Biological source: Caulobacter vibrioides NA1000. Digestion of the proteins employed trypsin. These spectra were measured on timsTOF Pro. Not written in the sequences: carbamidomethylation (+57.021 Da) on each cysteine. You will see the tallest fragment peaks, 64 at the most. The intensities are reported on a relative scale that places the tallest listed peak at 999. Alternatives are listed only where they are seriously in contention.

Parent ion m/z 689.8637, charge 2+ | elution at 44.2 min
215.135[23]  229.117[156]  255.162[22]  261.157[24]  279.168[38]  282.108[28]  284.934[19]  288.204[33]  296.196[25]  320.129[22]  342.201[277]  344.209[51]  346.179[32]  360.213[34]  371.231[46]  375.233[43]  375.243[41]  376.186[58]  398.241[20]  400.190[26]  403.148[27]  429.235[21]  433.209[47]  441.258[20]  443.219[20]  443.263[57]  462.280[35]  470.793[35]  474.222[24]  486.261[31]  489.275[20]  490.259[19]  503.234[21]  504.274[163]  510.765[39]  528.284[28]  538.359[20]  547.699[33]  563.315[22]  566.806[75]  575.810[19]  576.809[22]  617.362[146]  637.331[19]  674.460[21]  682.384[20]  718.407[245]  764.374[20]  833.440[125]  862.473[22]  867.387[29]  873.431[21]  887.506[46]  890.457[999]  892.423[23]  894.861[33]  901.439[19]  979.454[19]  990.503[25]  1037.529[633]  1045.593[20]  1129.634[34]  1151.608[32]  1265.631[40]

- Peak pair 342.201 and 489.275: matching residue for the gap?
  The residue matching the gap of 147.074 is phenylalanine (F), residue mass 147.068.

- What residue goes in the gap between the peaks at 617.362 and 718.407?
  The gap equals 101.045 and corresponds to threonine (T), which has a residue mass of 101.048.

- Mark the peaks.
  288.204 -> y2 +IR, 375.233 -> y3 +S, 504.274 -> y4 +E, 617.362 -> y5 +L, 718.407 -> y6 +T, 833.440 -> y7 +D, 890.457 -> y8 +G, 1037.529 -> y9 +F, 575.810 -> y10^2+ +L, 1265.631 -> y11 +D, 229.117 -> b2 +LD, 342.201 -> b3 +L, 489.275 -> b4 +F, 486.261 -> y4-18, 873.431 -> y8-17, 566.806 -> y10-18^2+, 528.284 -> b5-18, 376.186 -> internal DLF, 433.209 -> internal DLFG

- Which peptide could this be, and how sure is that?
  LDLFGDTLESIR
Confidence: confident

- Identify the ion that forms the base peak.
  The ion y8 accounts for m/z 890.457: the last 8 residues (GDTLESIR), charge 1+.

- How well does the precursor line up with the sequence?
  m/z calculated: 689.8643. Resulting error: -0.8 ppm.

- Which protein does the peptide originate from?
  Transcription-repair-coupling factor (mfd, A0A0H3C9F5), residues 185 to 196.

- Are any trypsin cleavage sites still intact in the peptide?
  None were missed.